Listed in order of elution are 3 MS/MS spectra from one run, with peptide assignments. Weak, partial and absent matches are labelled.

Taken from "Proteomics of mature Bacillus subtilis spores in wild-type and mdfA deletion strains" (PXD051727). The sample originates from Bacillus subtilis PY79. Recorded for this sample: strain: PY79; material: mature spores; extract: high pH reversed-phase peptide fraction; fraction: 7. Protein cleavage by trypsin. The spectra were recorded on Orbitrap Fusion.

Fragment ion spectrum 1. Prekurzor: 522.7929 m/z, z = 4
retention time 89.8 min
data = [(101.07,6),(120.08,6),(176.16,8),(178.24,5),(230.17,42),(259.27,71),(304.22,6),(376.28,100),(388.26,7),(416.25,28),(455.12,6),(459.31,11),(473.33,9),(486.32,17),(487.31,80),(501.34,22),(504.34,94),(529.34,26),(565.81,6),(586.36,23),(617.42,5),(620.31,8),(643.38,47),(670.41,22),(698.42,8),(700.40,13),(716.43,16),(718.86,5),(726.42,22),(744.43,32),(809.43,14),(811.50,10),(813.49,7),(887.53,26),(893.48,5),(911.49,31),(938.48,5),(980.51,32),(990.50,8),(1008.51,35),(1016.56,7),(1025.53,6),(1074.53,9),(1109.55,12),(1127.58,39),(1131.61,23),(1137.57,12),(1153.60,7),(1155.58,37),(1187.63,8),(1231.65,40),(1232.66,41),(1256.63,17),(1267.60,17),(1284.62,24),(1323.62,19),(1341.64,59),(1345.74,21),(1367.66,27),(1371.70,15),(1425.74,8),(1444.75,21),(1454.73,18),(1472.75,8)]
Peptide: (+229.16)-WLGGTLTNFETIQK(+229.16) with a sodium ion in place of a proton (+21.982 Da) (unlocalised) (fairly confident)
Organism: Bacillus subtilis
What each peak is:
y1 376.28
y2 504.34
y3 617.42
y6 1016.56
y7^2 565.81
y8 1231.65
b1 416.25
b2 529.34
b3 586.36
b4 643.38
b5 744.43
y2-18 486.32
y2-17 487.31
b5-18 726.42
b11-17 1454.73
a1 388.26
a2 501.34
a5 716.43
immonium Q 101.07
immonium F 120.08
tag ion 230.17
y8 iso1 1232.66

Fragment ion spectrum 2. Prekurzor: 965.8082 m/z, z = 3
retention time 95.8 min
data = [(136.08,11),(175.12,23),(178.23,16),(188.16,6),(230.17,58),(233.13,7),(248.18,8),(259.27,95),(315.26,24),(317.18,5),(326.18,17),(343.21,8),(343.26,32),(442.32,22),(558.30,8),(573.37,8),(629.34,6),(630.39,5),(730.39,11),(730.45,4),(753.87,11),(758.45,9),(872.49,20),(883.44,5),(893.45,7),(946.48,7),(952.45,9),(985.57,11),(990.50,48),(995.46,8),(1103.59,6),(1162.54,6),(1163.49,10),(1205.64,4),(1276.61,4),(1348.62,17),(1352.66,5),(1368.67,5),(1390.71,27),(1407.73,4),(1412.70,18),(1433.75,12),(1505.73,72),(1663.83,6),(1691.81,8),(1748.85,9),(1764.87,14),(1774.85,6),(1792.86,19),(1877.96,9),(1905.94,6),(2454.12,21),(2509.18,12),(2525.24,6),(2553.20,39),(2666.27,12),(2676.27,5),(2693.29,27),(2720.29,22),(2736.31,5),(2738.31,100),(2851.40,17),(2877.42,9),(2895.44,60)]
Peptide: (+229.16)-IVMGQNLYGYDWTLPYTAGGTPAR plus a sodium ion in place of a proton (+21.982 Da), site not determined (fairly confident)
What each peak is:
y1 175.12
y3 343.21
y6 558.30
y7 629.34
y8 730.39
y9 893.45
y10 990.50
y11 1103.59
y13 1390.71
y22 2454.12
b1 343.26
b2 442.32
b3 573.37
b4 630.39
b5 758.45
b6 872.49
b7 985.57
b11 1505.73
b12 1691.81
b13 1792.86
b14 1905.94
y3-17 326.18
b13-18 1774.85
a1 315.26
a5 730.45
a12 1663.83
a13 1764.87
a14 1877.96
precursor 2895.44
immonium Y 136.08
tag ion 230.17

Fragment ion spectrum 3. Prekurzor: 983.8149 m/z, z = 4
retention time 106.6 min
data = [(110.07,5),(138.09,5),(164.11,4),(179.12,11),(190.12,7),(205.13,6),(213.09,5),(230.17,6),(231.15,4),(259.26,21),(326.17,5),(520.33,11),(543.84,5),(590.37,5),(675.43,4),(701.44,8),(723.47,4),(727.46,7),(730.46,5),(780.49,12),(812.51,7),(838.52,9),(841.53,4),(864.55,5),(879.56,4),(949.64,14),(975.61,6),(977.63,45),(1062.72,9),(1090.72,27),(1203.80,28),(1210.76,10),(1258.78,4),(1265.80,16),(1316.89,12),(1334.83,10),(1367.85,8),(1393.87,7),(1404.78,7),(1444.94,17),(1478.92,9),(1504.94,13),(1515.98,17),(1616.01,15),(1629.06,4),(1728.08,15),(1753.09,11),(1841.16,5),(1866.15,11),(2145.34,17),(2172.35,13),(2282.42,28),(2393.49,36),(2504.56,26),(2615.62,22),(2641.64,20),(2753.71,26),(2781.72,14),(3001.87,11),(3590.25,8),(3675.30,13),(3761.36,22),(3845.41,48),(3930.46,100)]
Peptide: (+229.16)-VK(+229.16)GPHILLQALPDIIEEHPDVMM(+15.99)VFIGSK(+229.16) at M+2 (tentative); (+229.16)-VK(+229.16)GPHILLQALPDIIEEHPDVM(+15.99)MVFIGSK(+229.16) at M+2 (tentative)
Organism: Bacillus subtilis
What each peak is (first sequence):
y3 520.33
y5 780.49
y6 879.56
b5 977.63
b6 1090.72
b7 1203.80
b8 1316.89
b9 1444.94
b10 1515.98
b11 1629.06
b13 1841.16
y11-64 1404.78
a5 949.64
a6 1062.72
int LPD 326.17
immonium H 110.07
tag ion 230.17